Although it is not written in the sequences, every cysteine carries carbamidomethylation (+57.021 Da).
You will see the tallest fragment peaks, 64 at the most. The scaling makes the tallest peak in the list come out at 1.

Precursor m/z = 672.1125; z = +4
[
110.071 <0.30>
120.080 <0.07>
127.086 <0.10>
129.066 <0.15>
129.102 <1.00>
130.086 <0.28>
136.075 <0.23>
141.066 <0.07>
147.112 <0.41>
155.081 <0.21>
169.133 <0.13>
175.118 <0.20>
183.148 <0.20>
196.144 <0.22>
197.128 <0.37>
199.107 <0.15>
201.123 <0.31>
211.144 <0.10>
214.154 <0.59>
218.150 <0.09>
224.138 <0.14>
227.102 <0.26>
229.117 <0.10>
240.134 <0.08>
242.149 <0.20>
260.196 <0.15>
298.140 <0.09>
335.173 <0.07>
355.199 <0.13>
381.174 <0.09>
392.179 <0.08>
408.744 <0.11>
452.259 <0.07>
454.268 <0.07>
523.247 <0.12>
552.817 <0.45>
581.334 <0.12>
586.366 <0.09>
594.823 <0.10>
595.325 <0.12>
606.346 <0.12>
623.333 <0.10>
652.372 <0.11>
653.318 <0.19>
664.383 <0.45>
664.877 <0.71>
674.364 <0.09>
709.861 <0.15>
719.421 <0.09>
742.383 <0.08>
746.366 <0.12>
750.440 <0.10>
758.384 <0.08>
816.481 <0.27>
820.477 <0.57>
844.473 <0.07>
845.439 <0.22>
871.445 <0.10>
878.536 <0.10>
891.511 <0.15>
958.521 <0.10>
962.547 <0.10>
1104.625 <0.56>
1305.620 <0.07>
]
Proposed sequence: DLQCHAPVRLDLPPEKPLTSSLAK - 0.90
Chemical formula: C118H197N33O36S | Calculated monoisotopic mass: 2684.4320 Da | Precursor mass error: -4.1 ppm | From protein: Bromodomain-containing protein 7 (BRD7, Q9NPI1) | Order taken from the database: D1-L2, Q3-D11, P14-E15, T19-L22
Peak identities: 110.071 -> imm H; 129.102 -> y1-H2O; 130.086 -> y1-NH3; 147.112 -> y1; 201.123 -> a2; 218.150 -> y2; 229.117 -> b2; 408.744 -> y8²⁺; 606.346 -> y6; 653.318 -> b11²⁺; 709.861 -> b12²⁺; 719.421 -> y7; 758.384 -> b13²⁺; 816.481 -> y8; 871.445 -> b15²⁺; 1305.620 -> b11

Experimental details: The analysed material came from Homo sapiens. Conditions of this sample: strain: Expi293F; material: purified recombinant PBAF complex bound to acetylated nucleosome; treatment: DSS cross-linking with ADP-BeF3. The protease here was trypsin. Note that the data were acquired on Q Exactive with HCD fragmentation.